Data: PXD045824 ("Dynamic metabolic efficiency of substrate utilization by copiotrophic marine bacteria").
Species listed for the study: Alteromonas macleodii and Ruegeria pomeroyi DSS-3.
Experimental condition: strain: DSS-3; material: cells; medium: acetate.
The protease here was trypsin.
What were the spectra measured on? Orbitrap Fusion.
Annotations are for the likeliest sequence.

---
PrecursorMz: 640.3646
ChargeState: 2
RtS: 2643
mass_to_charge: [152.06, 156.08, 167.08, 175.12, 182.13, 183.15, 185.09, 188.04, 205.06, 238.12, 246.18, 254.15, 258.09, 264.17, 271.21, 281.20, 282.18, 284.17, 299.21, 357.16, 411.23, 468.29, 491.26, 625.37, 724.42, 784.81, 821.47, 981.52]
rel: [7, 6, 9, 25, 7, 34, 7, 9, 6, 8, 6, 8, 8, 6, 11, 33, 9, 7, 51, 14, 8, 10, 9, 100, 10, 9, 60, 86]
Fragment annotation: 246.18 = y2 +VK | 625.37 = y6 | 981.52 = y9 +PC(+57.02)V | 491.26 = y9^2 | 299.21 = b3 +KAV | 182.13 = b2-H2O | 281.20 = b3-H2O | 282.18 = b3-NH3 | 271.21 = a3 | 258.09 = internal PC(+57.02) | 357.16 = internal VPC(+57.02)
Rank 1: KAVPC(+57.02)VPPGQVK 90%
Mass error: +2.2 ppm | Cleavages seen: 3 of 11 | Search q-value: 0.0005 | Species: Ruegeria pomeroyi